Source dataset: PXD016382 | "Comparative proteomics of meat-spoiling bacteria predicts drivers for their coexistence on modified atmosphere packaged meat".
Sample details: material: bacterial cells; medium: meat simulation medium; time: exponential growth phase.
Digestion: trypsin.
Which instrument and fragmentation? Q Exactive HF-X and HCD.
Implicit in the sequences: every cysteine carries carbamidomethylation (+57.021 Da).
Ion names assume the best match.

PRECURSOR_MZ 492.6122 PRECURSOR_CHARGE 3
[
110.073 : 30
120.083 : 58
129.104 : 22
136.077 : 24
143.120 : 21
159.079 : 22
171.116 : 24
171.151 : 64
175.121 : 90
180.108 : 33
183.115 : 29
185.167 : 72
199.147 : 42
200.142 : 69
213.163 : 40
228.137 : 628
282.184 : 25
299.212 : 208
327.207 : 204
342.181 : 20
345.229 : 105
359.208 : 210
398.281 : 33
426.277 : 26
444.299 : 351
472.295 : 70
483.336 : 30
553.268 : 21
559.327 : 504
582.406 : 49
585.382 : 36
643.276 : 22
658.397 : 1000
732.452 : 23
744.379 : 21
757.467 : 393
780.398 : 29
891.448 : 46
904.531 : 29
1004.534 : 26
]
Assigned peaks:
175.121 → y(1) +R
359.208 → y(3) +PS
180.108 → y(3)^2
472.295 → y(4) +L
585.382 → y(5) +L
732.452 → y(6) +F
904.531 → y(8) +TA
159.079 → b(2) +TG
744.379 → b(7)
891.448 → b(8) +F
1004.534 → b(9) +L
342.181 → y(3)-NH3
228.137 → y(4)-NH3^2
110.073 → imm(H)
120.083 → imm(F)
136.077 → imm(Y)
Possible peptides:
#1 TGLYHTAFLLPSR	0.99
Modifications: none; Calculated mass: 1474.7932 Da; Precursor mass error: +14.6 ppm; Share of listed intensity explained: 29%; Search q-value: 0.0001; Species: Carnobacterium maltaromaticum; Residues the ladder does not order: T1-G2, L3-H5, T6-A7, P11-S12
Another precursor seems to contribute: GGLVVDVGIR/2 at m/z 492.80, with b(4) 327.207, y(3) 345.229, b(5) 426.277, y(4) 444.299, y(5) 559.327, y(6) 658.397, y(7) 757.467